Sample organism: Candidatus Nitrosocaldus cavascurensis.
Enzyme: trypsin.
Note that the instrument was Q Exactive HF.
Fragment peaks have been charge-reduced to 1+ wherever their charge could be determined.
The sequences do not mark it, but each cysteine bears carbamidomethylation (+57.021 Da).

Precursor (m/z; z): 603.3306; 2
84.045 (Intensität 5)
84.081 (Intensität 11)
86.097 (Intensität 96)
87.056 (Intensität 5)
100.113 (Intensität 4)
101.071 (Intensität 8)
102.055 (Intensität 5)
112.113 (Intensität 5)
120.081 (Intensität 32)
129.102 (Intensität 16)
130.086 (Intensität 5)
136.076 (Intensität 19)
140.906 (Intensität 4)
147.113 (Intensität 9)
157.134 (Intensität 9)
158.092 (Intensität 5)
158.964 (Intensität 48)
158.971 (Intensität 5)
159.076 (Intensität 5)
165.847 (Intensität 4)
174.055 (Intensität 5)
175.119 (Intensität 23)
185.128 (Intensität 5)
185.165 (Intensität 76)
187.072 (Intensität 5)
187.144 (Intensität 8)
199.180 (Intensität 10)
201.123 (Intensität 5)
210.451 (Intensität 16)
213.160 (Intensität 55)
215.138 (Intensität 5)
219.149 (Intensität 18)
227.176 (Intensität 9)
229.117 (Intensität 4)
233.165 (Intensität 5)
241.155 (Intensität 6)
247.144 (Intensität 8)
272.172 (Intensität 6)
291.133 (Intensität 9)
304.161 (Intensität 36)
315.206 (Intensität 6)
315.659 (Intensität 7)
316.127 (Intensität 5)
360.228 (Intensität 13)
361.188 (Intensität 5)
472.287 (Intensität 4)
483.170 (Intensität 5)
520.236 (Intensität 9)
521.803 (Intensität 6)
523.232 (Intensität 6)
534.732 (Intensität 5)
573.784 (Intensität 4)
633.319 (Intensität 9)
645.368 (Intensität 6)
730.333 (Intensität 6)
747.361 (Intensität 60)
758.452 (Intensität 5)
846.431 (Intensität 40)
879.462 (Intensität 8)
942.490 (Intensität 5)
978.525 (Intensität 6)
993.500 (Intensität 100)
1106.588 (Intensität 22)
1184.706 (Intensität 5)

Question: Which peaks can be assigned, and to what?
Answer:
175.12	y1 +R
304.16	y2 +E
520.24	y4 +TD
633.32	y5 +L
747.36	y6 +N
846.43	y7 +V
993.50	y8 +F
1106.59	y9 +I
213.16	b2 +VI
360.23	b3 +F
158.09	y1-NH3
730.33	y6-NH3
185.17	a2
187.14	internal LT-CO
215.14	internal LT
219.15	internal FV-CO
247.14	internal FV
361.19	internal FVN
84.05	imm E-H2O
86.10	imm L/I
87.06	imm N
102.06	imm E
120.08	imm F

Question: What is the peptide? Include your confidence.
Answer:
#1 VIFVNLTDER 99%

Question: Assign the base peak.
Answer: Peak m/z 993.500 -> y8: the last 8 residues (FVNLTDER), charge 1+.